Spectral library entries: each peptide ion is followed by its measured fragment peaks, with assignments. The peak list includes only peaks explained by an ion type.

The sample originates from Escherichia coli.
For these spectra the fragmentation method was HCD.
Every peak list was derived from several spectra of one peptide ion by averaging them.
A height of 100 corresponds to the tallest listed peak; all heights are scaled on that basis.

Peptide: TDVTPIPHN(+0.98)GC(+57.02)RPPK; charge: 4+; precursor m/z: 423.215
129.103, int 41 "y1-H2O" | 130.087, int 16 "y1-NH3"
147.114, int 22 "y1" | 171.114, int 13 "y3²⁺"
189.088, int 60 "a2" | 217.084, int 81 "b2"
316.152, int 13 "b3" | 341.220, int 21 "y3"
350.149, int 19 "int. PHN(+0.98)" | 483.735, int 26 "y8²⁺"
532.261, int 63 "y9²⁺" | 714.376, int 54 "y6"
829.404, int 100 "y7" | 966.462, int 12 "y8"
1063.517, int 23 "y9"
ID confidence: 99%